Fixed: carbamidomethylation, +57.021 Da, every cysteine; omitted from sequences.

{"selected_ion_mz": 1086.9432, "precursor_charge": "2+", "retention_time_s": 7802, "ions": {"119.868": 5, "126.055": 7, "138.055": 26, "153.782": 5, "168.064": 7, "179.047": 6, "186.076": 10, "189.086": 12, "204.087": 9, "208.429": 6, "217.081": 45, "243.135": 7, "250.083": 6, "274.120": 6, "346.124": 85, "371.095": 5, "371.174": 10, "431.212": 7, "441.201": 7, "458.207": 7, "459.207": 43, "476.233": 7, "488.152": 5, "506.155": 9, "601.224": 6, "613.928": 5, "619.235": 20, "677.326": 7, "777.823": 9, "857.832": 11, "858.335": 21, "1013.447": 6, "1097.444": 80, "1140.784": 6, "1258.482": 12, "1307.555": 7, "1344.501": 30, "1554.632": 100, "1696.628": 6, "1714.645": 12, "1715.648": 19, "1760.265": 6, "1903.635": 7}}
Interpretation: SEELCPLSCPPHSHYEAC, probability 90%
PTMs: only the fixed ones; Theoretical neutral mass: 2171.8711 Da; Explained intensity: 78%; Cleavages seen: 8 of 17; From protein: IgGFc-binding protein (FCGBP, Q9Y6R7); Residues: 1128-1145; Protein's organism: Homo sapiens; Neutral mass: 2171.872 Da
Assigned peaks: 179.047 [y1], 189.086 [a2], 217.081 [b2], 243.135 [internal-EL], 250.083 [y2], 274.120 [internal-LC], 346.124 [b3], 371.174 [internal-LCP], 431.212 [a4], 441.201 [b4-H2O], 458.207 [internal-CPLS], 459.207 [b4], 601.224 [b5-H2O], 619.235 [b5], 777.823 [y13++], 857.832 [y14++], 858.335 [y14++ M+1], 1097.444 [y9], 1344.501 [y11], 1554.632 [y13], 1696.628 [y14-H2O], 1714.645 [y14], 1715.648 [y14 M+1]

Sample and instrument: The biological source of the sample is Homo sapiens. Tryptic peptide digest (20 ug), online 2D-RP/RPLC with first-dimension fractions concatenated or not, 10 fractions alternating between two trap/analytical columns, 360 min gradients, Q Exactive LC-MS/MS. Sample details: fraction: 09. Fragmentation | HCD.